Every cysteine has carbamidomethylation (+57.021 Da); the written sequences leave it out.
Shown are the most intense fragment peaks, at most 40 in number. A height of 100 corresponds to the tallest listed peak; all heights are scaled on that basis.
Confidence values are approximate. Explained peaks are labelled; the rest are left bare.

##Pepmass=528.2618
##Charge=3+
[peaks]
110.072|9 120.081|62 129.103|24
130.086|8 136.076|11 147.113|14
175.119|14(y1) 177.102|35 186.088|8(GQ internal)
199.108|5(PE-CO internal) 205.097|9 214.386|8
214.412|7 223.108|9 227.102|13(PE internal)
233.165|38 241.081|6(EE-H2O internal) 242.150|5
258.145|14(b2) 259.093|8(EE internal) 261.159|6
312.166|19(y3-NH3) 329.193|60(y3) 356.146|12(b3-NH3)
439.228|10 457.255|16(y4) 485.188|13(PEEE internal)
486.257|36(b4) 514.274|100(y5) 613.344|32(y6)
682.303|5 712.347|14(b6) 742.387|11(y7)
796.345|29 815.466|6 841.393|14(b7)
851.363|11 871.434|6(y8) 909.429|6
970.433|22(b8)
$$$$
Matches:
1. KEDIPEEEVGQPGR (99%)
Calculated mass: 1581.7635 Da
Precursor error: +0.1 ppm
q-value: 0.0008
From protein: RNA helicase Mov10l1 (Mov10l1, D3YWG8)
Species: Mus musculus

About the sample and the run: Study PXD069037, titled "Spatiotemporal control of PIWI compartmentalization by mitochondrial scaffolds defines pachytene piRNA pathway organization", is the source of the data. This one is from Mus musculus. Recorded for this sample: material: testis; genotype: wild type; time: adult; extract: immunoprecipitate. The protein sample was treated with trypsin for digestion. The measurements were made on Q Exactive. These are deconvoluted peaks, so an ion of higher charge, the precursor included, can appear at its 1+ m/z.